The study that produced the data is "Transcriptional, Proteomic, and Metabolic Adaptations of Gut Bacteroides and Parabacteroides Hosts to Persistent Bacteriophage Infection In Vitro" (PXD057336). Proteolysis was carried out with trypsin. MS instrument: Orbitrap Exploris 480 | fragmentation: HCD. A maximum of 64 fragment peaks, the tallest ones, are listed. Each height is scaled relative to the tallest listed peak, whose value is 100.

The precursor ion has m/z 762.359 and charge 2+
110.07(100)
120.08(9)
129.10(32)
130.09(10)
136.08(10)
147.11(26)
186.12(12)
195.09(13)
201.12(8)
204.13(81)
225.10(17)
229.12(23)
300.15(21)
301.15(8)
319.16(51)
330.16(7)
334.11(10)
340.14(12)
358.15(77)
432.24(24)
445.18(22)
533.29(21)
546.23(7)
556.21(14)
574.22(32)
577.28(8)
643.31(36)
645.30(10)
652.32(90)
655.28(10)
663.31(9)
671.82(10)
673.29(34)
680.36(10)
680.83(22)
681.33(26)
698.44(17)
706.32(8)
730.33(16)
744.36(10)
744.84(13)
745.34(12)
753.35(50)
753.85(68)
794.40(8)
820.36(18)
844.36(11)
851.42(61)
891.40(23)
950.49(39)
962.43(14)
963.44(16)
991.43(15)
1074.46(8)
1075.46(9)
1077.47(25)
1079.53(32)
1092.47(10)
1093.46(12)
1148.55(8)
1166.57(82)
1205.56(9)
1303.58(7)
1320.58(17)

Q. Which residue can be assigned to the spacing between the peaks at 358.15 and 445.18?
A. Between the peaks lies a gap of 87.03, matching serine (S), for which the residue mass is 87.03.

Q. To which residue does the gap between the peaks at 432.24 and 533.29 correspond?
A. Measured gap 101.05 versus residue mass 101.05: a match to threonine (T).

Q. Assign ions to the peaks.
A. 147.11 [y(1) +K] | 204.13 [y(2) +G] | 319.16 [y(3) +D] | 432.24 [y(4) +L] | 533.29 [y(5) +T] | 680.36 [y(6) +F] | 794.40 [y(7) +N] | 851.42 [y(8) +G] | 950.49 [y(9) +V] | 1079.53 [y(10) +E] | 1166.57 [y(11) +S] | 652.32 [y(12)(2+) +H] | 680.83 [y(13)(2+) +G] | 358.15 [b(3) +YGH] | 445.18 [b(4) +S] | 574.22 [b(5) +E] | 673.29 [b(6) +V] | 844.36 [b(8) +GN] | 991.43 [b(9) +F] | 1092.47 [b(10) +T] | 1205.56 [b(11) +L] | 1320.58 [b(12) +D] | 129.10 [y(1)-H2O] | 130.09 [y(1)-NH3] | 186.12 [y(2)-H2O] | 301.15 [y(3)-H2O] | 1148.55 [y(11)-H2O] | 643.31 [y(12)-H2O(2+)] | 671.82 [y(13)-H2O(2+)] | 340.14 [b(3)-H2O] | 556.21 [b(5)-H2O] | 655.28 [b(6)-H2O] | 1074.46 [b(10)-H2O] | 330.16 [a(3)] | 546.23 [a(5)] | 645.30 [a(6)] | 753.35 [precursor-H2O(2+)] | 195.09 [int(GH)] | 225.10 [int(HS)] | 110.07 [imm. H] | 120.08 [imm. F] | 136.08 [imm. Y] | 681.33 [y(13)(2+) 13C] | 753.85 [precursor-H2O(2+) 13C] | 1075.46 [b(10)-H2O 13C]

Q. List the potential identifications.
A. {"YGHSEVGNFTLDGK": "99%"}
Likely also present: IDAM(+15.99)DAANEMNNAK (2+, m/z 762.32): 229.12 [b(2)] | 300.15 [b(3)] | 577.28 [y(5)] | 706.32 [y(6)] | 820.36 [y(7)] | 891.40 [y(8)] | 962.43 [y(9)]